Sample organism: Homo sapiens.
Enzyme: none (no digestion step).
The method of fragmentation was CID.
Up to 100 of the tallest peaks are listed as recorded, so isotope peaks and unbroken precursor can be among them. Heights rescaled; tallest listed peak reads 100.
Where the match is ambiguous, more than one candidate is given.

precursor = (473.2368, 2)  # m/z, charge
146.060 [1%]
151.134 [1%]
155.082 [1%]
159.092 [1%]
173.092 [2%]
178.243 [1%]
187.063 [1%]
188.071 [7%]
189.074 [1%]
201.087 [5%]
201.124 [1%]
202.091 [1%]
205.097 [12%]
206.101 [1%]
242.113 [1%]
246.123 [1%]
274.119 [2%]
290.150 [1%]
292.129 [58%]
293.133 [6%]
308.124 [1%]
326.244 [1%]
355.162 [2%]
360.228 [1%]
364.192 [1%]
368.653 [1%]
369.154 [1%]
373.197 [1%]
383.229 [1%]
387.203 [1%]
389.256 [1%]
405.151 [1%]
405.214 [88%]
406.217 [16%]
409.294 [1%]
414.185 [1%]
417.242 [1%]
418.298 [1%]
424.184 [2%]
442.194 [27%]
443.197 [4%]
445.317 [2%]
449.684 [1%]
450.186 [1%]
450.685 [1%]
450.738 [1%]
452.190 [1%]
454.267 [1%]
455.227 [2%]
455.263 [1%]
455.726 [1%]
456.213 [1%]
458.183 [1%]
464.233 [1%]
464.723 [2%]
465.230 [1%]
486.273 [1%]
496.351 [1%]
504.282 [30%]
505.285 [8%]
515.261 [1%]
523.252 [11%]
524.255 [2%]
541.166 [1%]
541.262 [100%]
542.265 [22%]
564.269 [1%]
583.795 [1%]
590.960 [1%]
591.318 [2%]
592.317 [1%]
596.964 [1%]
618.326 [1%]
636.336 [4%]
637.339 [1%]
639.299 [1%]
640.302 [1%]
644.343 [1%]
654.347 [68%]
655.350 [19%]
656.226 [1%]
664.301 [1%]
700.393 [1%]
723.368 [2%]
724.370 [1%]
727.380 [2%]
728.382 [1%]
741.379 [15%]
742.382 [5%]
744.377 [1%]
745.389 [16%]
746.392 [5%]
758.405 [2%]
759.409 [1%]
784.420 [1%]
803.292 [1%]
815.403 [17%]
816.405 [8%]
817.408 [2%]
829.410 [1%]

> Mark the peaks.
* 205.097 = y1
* 292.129 = y2
* 405.214 = y3
* 504.282 = y4
* 591.318 = y5
* 745.389 = y7
* 201.087 = b2
* 355.162 = b4
* 442.194 = b5
* 541.262 = b6
* 654.347 = b7
* 741.379 = b8
* 274.119 = y2-18
* 387.203 = y3-18
* 486.273 = y4-18
* 727.380 = y7-18
* 424.184 = b5-18
* 523.252 = b6-18
* 636.336 = b7-18
* 723.368 = b8-18
* 173.092 = a2
* 464.233 = prec-18^2
* 464.723 = prec-17^2
* 155.082 = PG internal
* 201.124 = IS internal
* 242.113 = PGS internal
* 454.267 = PGSVI internal
* 159.092 = immonium W
* 202.091 = b2 isotope
* 206.101 = y1 isotope
* 293.133 = y2 isotope
* 406.217 = y3 isotope
* 443.197 = b5 isotope
* 505.285 = y4 isotope
* 524.255 = b6-18 isotope
* 542.265 = b6 isotope
* 592.317 = y5 isotope
* 637.339 = b7-18 isotope
* 655.350 = b7 isotope
* 724.370 = b8-18 isotope
* 728.382 = y7-18 isotope
* 742.382 = b8 isotope
* 746.392 = y7 isotope

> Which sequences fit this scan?
- AEPGSVISW (0.99)

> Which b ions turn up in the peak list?
b2, b4, b5, b6, b7 and b8.

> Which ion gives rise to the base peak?
The peak at m/z 541.262 comes from b6, that is, the first 6 residues (AEPGSV), charge 1+.

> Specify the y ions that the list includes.
y1, y2, y3, y4, y5 and y7.